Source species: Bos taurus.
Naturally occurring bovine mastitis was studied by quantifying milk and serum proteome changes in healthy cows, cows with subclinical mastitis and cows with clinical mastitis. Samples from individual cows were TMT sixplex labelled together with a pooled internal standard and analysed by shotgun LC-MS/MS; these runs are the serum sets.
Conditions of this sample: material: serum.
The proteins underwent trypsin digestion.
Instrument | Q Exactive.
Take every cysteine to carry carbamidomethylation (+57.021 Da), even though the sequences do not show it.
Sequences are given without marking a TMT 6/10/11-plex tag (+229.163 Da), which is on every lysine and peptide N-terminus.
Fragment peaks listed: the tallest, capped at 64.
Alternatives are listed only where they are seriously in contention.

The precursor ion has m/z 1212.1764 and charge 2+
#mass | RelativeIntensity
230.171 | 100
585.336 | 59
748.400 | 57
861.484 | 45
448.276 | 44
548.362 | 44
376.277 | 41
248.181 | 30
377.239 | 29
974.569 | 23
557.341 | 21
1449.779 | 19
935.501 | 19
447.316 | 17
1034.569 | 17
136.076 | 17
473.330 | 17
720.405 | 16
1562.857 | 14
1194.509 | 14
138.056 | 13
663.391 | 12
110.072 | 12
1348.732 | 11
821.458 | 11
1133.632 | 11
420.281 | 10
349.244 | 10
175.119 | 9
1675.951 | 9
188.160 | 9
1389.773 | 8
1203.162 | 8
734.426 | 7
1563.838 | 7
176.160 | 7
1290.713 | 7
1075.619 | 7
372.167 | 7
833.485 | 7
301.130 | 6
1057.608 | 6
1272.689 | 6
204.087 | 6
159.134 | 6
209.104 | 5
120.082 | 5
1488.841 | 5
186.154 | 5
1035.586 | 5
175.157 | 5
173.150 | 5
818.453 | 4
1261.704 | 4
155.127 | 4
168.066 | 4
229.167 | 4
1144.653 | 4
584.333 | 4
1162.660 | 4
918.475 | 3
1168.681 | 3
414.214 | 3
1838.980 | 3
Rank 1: FAHYIITSQVVNSADTAK
Probability correct: 99%
PTMs: only the fixed ones
Theoretical neutral mass: 2422.3262 Da
Error: +5.0 ppm
Matched intensity: 82%
Cleavages seen: 17 of 17
Source protein: Inter-alpha-trypsin inhibitor heavy chain H1 (ITIH1, Q0VCM5)
Residues: 61-78
Protein's organism: Bos taurus
Stretches of unproven order: none
Interpreted peaks: y1 376.277; y2 447.316; y3 548.362; y4 663.391; y5 734.426; y6 821.458; y7 935.501; y8 1034.569; y9 1133.632; y10 1261.704; y11 1348.732; y12 1449.779; y13 1562.857; y14 1675.951; b1 377.239; b2 448.276; b3 585.336; b4 748.400; b5 861.484; b6 974.569; b7 1075.619; b8 1162.660; b9 1290.713; b10 1389.773; b11 1488.841; y7-NH3 918.475; b7-H2O 1057.608; b9-H2O 1272.689; a1 349.244; a2 420.281; a3 557.341; a4 720.405; a5 833.485; parent-H2O++ 1203.162; internal-AH 209.104; internal-HY 301.130; internal-AHY 372.167; internal-HYI 414.214; H immonium 110.072; F immonium 120.082; Y immonium 136.076; cleaved tag 230.171